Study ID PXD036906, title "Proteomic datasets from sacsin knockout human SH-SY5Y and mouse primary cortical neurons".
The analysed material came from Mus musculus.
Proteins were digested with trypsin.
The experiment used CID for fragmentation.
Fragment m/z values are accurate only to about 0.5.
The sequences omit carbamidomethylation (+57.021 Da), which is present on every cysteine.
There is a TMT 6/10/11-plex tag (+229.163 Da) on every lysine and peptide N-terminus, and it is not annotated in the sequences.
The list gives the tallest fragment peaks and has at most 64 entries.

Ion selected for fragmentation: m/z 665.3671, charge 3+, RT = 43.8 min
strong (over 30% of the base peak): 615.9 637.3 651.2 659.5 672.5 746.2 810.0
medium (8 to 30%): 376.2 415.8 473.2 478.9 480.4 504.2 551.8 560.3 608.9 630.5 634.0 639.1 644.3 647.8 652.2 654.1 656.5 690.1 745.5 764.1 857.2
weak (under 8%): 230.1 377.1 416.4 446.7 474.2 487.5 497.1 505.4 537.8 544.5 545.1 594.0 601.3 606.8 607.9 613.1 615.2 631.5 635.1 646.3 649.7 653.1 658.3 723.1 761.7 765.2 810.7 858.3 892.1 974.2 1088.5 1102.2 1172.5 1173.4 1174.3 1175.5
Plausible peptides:
* YHANTSAQQLFQK	99%
Modified residues: only the fixed ones | Calculated monoisotopic mass: 1993.0787 Da | Cleavages seen: 7 of 12 | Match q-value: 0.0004 | Protein: Phospholipid-transporting ATPase ABCA3 (Abca3, Q8R420) | Position in protein: 225-237 | Taxon: Mus musculus | Measured neutral mass: 1993.079 Da | Order not shown by the fragments: Y1-A3, N4-A7
Assignments: 615.9 = b9^2 | 672.5 = b10^2 | 651.2 = y3 | 659.5 = prec-H2O^3 | 810.0 = b12^2 | 746.2 = b11^2 or y4-H2O | 376.2 = y1 | 504.2 = y2 | 652.2 = y3 13C | 551.8 = b8^2 | 764.1 = y4 | 478.9 = b7-H2O^2 | 765.2 = y4 13C | 505.4 = y2 13C | 377.1 = y1 13C | 974.2 = b7 | 601.3 = b3 | 446.7 = y5^2